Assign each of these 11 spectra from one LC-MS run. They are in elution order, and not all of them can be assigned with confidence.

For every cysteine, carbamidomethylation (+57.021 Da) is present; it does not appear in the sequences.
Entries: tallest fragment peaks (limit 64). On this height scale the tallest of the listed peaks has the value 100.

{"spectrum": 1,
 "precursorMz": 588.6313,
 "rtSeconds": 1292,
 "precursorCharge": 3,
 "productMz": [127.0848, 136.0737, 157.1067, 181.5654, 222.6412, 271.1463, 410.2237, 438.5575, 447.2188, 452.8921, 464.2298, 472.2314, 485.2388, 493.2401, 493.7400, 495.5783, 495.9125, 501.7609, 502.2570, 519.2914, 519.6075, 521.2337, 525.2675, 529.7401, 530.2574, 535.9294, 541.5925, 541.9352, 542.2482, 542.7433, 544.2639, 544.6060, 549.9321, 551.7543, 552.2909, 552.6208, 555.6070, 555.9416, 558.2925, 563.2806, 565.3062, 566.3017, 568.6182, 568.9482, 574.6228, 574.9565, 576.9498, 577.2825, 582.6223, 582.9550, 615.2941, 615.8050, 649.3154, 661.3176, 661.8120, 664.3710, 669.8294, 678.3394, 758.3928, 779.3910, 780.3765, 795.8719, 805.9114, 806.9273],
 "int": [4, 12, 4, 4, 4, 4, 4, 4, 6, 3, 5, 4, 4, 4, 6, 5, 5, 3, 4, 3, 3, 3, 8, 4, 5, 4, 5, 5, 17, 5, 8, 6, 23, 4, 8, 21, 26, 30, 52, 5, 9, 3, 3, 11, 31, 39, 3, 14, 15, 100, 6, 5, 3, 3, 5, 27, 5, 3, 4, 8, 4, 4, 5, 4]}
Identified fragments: p-NH3+++ at 582.9550, y5 at 664.3710, b8-NH3++ at 542.2482, p-H2O+++ at 582.6223, imm. Y at 136.0737, y4 at 565.3062, y6 at 779.3910, y8++ at 525.2675, b10-NH3++ at 669.8294, b7++ at 493.2401, NRDV internal at 485.2388, b2 at 271.1463, y12-NH3++ at 795.8719, b3-NH3 at 410.2237, b10++ at 678.3394
Best match: RNRCQNRDVRQYV
Est. probability: 0.99
Alternatives: nothing close
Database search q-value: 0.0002 | Taxon: Homo sapiens

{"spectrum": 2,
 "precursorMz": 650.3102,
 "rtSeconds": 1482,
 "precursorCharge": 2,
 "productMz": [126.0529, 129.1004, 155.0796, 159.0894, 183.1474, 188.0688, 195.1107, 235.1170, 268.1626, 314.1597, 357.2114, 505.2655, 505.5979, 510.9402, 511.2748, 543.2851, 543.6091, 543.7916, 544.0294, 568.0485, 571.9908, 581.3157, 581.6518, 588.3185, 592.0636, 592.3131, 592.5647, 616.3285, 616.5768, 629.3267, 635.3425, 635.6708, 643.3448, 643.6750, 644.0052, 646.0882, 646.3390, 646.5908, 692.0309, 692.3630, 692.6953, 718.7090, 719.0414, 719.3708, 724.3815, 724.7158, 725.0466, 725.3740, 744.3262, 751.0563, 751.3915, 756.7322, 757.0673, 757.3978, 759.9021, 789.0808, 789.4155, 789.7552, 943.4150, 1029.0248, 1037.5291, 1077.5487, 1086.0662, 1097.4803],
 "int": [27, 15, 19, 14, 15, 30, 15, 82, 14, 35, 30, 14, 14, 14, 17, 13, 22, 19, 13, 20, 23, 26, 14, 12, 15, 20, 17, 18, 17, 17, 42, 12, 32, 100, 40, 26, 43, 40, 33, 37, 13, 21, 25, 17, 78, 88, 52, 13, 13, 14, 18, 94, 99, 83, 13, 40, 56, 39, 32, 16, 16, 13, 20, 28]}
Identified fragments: b9 at 943.4150, y4 at 357.2114, b11 at 1097.4803
Best match: AQKENAGEDPGLA
Est. probability: 0.60
Alternatives: nothing close

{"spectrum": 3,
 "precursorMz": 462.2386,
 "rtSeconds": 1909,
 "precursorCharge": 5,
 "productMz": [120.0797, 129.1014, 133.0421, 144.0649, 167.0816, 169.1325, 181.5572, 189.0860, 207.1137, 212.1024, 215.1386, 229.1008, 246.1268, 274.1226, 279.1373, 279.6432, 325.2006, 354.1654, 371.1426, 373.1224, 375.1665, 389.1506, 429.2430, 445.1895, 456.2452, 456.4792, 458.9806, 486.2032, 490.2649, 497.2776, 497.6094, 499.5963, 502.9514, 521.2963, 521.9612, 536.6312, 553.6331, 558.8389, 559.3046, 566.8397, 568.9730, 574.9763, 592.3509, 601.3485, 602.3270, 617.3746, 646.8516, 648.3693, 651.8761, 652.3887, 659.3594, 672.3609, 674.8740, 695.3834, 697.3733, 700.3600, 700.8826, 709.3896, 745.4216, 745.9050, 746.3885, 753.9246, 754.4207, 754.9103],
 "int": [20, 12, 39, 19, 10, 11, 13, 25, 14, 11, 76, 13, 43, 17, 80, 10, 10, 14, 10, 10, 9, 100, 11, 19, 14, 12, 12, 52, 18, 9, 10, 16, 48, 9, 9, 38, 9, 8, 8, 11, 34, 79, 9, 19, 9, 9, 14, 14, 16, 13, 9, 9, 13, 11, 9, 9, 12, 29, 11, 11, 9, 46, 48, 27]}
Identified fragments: b3 at 389.1506, y15+++ at 574.9763, y2 at 215.1386, b4 at 486.2032, y13+++ at 502.9514, y13++ isotope at 754.4207, y13++ at 753.9246, a2 at 246.1268, a1 at 133.0421, y14+++ at 536.6312, b2 at 274.1226, y11++ at 648.3693, PN internal at 212.1024, b3-H2O at 371.1426, y3 at 375.1665
Best match: CLDPVDTPNPTRRKPGKCPV
Est. probability: 0.90
Alternatives: nothing close
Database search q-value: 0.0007 | Taxon: Homo sapiens

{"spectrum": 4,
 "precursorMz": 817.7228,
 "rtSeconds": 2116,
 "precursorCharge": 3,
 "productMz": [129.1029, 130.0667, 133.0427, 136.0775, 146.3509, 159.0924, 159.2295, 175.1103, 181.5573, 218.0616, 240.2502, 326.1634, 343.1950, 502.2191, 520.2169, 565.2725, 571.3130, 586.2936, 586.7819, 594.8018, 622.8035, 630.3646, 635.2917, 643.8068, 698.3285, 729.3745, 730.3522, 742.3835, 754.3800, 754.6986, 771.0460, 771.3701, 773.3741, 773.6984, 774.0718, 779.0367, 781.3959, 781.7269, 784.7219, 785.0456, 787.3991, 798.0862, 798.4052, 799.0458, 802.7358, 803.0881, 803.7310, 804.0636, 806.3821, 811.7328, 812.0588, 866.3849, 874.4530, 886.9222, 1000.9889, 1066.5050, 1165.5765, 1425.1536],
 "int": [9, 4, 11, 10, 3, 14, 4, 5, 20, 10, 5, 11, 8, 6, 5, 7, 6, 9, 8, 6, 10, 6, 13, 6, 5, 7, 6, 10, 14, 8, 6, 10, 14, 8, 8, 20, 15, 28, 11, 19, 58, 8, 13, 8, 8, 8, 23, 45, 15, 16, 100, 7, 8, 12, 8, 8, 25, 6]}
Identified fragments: p-NH3+++ at 812.0588, y10 at 1165.5765, p-H2O+++ at 811.7328, imm. W at 159.0924, b5 at 773.3741, b9-NH3++ at 635.2917, b2-NH3 at 326.1634, imm. C(cam) at 133.0427, imm. Y at 136.0775, b11++ at 771.3701, b8++ at 586.2936, y9 at 1066.5050, b9++ at 643.8068, y5 at 520.2169, y2 at 175.1103
Best match: WRNRCQNRDVRQYVQGCGV
Est. probability: 0.90
Alternatives: nothing close
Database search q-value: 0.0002 | Taxon: Homo sapiens

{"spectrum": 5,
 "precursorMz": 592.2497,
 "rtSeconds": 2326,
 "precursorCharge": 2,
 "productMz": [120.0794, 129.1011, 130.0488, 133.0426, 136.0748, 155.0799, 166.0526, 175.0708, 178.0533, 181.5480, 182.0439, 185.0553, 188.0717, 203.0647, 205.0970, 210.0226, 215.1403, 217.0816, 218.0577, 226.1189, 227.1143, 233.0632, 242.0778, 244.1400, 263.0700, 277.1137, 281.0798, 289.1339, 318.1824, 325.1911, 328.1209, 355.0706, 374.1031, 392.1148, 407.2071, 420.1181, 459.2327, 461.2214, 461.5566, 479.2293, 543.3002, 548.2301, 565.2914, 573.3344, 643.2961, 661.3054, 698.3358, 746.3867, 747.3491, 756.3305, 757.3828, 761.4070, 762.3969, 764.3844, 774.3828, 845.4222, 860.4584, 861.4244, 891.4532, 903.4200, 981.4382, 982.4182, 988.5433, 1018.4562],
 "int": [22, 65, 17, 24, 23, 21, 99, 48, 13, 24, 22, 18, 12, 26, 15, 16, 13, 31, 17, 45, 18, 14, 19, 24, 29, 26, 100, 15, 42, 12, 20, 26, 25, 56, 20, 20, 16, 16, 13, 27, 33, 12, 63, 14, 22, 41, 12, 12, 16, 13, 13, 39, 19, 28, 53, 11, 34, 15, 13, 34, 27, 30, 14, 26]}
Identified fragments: y2 at 281.0798, y1 at 166.0526, y3-H2O at 392.1148, b7 at 774.3828, a2 at 175.0708, b6 at 661.3054, b8 at 903.4200, y2-CH4SO at 217.0816, y2-H2O at 263.0700, y6 at 764.3844, y8 at 981.4382, b9 at 1018.4562, b2 at 203.0647, imm. C(cam) at 133.0426, b6-H2O at 643.2961, b4 at 420.1181, b3-H2O at 242.0778, b2-H2O at 185.0553, y6-NH3 at 747.3491, y6-H2O at 746.3867
Best match: DSGCKLLEDM(+15.99)
Est. probability: 0.99
Alternatives: nothing close
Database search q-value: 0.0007 | Taxon: Homo sapiens

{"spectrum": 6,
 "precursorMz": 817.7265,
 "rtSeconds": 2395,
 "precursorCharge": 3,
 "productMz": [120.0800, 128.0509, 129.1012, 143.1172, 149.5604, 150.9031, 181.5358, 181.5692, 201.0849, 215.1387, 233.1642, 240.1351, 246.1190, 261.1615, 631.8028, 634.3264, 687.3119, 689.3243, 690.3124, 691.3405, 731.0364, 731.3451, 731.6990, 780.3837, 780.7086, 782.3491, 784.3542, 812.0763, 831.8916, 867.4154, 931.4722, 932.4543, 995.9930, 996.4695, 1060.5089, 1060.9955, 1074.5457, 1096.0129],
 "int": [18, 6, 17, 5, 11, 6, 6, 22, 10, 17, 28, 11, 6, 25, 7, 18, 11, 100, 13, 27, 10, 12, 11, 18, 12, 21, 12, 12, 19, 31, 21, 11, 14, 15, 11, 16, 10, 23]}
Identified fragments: y13++ at 689.3243, y17++ at 867.4154, a2 at 233.1642, y7 at 691.3405, b2 at 261.1615, y21++ at 1096.0129, y18++ at 931.4722, y15++ at 782.3491, y16++ at 831.8916, y6 at 634.3264, imm. F at 120.0800, y19++ at 995.9930, y20++ at 1060.5089, b10 at 1074.5457
Best match: LFAEEKAVADTRDQADGSRASVD
Est. probability: 0.90
Alternatives: nothing close
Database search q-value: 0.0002 | Taxon: Homo sapiens

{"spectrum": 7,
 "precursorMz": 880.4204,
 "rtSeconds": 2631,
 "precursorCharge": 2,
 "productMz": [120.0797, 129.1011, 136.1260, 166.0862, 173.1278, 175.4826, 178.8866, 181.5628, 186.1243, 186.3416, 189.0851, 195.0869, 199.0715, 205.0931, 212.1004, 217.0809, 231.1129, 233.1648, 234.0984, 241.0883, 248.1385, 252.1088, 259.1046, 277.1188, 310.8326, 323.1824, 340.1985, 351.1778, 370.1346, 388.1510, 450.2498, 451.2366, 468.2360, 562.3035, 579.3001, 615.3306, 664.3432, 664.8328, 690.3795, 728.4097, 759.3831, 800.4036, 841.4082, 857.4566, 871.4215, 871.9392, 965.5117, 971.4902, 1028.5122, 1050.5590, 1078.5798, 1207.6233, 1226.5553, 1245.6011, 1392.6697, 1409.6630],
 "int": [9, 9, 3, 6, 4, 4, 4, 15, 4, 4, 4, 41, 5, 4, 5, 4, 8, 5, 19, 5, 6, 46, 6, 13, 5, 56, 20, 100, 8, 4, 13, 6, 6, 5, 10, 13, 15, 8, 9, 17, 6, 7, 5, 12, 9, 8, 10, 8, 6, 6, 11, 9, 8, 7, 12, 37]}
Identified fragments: b4 at 351.1778, a4 at 323.1824, b3 at 252.1088, b2 at 195.0869, y13 at 1409.6630, PGGK internal at 340.1985, b3-H2O at 234.0984, y2-H2O at 277.1188, b11 at 1078.5798, p-H2O++ at 871.4215, imm. F at 120.0797, b12 at 1207.6233, y1 at 166.0862, NGS internal at 259.1046, SE-H2O internal at 199.0715, GK internal at 186.1243, SE internal at 217.0809, SE-CO internal at 189.0851
Best match: HGGVPGGKQFIENGSEF
Est. probability: 0.99
Alternatives: nothing close
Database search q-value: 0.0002 | Taxon: Homo sapiens

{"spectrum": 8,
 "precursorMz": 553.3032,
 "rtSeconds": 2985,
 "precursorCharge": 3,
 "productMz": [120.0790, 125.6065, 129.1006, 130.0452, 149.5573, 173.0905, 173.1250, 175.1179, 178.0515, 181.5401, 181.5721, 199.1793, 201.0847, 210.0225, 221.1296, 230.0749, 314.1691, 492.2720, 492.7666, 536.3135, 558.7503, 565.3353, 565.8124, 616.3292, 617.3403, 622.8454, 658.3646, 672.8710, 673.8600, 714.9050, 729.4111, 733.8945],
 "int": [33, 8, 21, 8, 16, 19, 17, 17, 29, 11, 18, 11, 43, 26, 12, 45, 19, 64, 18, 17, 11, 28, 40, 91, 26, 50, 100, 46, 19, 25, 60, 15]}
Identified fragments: y11++ at 616.3292, y9++ at 492.2720, y13++ at 729.4111, y12++ at 672.8710, b2 at 201.0847, y10++ at 565.8124, imm. F at 120.0790, b3 at 314.1691, a2 at 173.0905, y1 at 175.1179
Best match: AELLTFPNSSPGLRR
Est. probability: 0.90
Alternatives: nothing close
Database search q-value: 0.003 | Taxon: Homo sapiens

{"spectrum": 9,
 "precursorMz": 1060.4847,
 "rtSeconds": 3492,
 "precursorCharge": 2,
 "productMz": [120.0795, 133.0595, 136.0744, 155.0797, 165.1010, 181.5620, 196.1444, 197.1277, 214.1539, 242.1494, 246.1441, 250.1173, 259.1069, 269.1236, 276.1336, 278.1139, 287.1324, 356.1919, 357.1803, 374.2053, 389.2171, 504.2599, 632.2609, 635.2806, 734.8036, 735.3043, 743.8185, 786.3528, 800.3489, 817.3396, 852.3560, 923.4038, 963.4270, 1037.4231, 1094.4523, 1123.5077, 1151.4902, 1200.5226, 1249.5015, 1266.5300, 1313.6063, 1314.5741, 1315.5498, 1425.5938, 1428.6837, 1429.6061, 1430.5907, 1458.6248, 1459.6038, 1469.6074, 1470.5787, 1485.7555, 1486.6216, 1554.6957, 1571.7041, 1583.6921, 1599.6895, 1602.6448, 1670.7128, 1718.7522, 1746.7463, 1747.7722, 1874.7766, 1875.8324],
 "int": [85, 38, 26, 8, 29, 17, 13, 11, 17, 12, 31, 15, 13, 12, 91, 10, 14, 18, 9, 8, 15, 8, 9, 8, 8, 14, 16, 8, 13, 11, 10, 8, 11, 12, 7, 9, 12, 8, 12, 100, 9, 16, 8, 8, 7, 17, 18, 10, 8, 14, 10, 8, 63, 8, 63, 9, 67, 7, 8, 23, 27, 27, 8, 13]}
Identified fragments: b12 at 1266.5300, FQ internal at 276.1336, imm. F at 120.0795, b15 at 1599.6895, b14 at 1486.6216, a15 at 1571.7041, y1 at 133.0595, y2 at 246.1441, b16 at 1746.7463, imm. Y at 136.0744, y3-H2O at 356.1919, QI-CO internal at 214.1539, b13 at 1429.6061, b14++ at 743.8185, IFQ internal at 389.2171, NY-CO internal at 250.1173, b14-NH3 at 1469.6074, b14-NH3++ at 735.3043, b3 at 287.1324, b15++ at 800.3489, b11 at 1151.4902, b3-H2O at 269.1236, QI internal at 242.1494, b12-NH3 at 1249.5015, b9 at 963.4270, NY internal at 278.1139, a14 at 1458.6248, a11 at 1123.5077, y3-NH3 at 357.1803, b2-H2O at 155.0797, b6 at 635.2806, y3 at 374.2053, b14-H2O++ at 734.8036, y12 at 1428.6837
Best match: ATNYNAGDRSTDYGIFQIN
Est. probability: 0.99
Alternatives: nothing close
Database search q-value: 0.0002 | Taxon: Homo sapiens

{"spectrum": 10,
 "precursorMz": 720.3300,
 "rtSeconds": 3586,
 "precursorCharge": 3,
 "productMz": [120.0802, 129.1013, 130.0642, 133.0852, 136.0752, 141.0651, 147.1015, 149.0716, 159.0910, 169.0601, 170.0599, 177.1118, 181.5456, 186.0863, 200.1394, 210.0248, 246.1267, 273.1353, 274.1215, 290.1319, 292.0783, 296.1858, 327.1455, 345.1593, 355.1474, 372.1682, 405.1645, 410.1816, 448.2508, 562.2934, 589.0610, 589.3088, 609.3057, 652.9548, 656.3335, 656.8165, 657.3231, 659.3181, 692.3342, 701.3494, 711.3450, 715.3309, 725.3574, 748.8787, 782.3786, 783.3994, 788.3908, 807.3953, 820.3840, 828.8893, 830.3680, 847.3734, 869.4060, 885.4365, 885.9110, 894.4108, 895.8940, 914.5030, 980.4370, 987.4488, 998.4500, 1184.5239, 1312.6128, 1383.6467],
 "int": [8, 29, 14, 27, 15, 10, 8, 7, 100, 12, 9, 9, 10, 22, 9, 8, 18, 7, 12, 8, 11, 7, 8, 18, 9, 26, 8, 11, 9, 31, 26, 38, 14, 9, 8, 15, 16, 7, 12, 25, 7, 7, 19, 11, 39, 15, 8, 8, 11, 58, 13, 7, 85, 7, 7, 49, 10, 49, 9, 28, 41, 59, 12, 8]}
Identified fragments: imm. W at 159.0910, y8 at 869.4060, y10 at 1184.5239, y14++ at 828.8893, y15++ at 894.4108, y9 at 998.4500, y7 at 782.3786, y5 at 562.2934, y16++ at 987.4488, b3 at 372.1682, b2 at 186.0863, y6 at 725.3574, CLA internal at 345.1593, CL-CO internal at 246.1267, y11++ isotope at 657.3231, imm. Y at 136.0752, y11++ at 656.8165, b2-NH3 at 169.0601, CL internal at 274.1215, y12++ at 692.3342, y11 at 1312.6128, y13++ at 748.8787, y14-NH3++ at 820.3840, MC internal at 292.0783, y4 at 448.2508, y9-H2O at 980.4370, AK internal at 200.1394, MCL internal at 405.1645, y12 at 1383.6467, y5-NH3++ at 273.1353, y15-NH3++ at 885.9110
Best match: ANWMCLAKWESGYNTRAT
Est. probability: 0.99
Alternatives: nothing close
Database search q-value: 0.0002 | Taxon: Homo sapiens

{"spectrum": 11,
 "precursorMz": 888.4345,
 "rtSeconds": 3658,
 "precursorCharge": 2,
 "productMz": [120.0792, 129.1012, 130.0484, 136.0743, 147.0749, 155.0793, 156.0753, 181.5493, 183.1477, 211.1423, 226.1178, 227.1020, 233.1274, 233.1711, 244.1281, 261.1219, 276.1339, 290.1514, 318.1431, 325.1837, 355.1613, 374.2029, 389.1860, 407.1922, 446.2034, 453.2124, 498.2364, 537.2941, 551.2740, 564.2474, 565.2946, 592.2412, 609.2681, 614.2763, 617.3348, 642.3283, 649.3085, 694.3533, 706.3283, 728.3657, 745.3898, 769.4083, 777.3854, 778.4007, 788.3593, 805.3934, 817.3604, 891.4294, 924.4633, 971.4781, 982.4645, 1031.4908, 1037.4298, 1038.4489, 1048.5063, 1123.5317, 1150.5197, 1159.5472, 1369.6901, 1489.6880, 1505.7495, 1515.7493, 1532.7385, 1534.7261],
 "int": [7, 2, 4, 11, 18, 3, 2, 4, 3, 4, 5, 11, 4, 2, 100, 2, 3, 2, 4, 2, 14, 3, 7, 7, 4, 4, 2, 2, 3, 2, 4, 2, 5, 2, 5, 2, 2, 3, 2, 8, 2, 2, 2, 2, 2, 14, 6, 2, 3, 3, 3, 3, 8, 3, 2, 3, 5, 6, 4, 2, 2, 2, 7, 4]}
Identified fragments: y2 at 244.1281, y1 at 147.0749, PEQ internal at 355.1613, b7 at 805.3934, y2-NH3 at 227.1020, imm. Y at 136.0743, y6-NH3 at 728.3657, b13 at 1532.7385, y3-H2O at 389.1860, y3 at 407.1922, b10 at 1159.5472, y2-H2O at 226.1178, y5 at 617.3348, b5 at 609.2681, y1-NH3 at 130.0484, b3 at 318.1431, PY-CO internal at 233.1274, b12 at 1369.6901, GPYQ internal at 446.2034, y8 at 971.4781, b9 at 1031.4908, y6 at 745.3898, b5-NH3 at 592.2412, PY internal at 261.1219, b7-NH3 at 788.3593, a3 at 290.1514, b6 at 706.3283
Best match: YGPYQPVPEQPLYPQ
Est. probability: 0.99
Alternatives: nothing close
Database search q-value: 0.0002 | Taxon: Homo sapiens

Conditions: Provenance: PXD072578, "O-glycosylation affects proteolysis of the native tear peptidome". The sample was sourced from Homo sapiens. Endogenous (native) tear fluid peptides were profiled to characterise circulating O-glycopeptides and how O-glycan proximity affects proteolytic cleavage. Tear fluid from two individual donors and one pooled sample was analysed label-free without enzymatic digestion. Recorded for this sample: material: tear fluid; extract: endogenous peptides (10 kDa filtrate). There was no protease digestion in this experiment. How were the spectra acquired? On Orbitrap Eclipse, using HCD.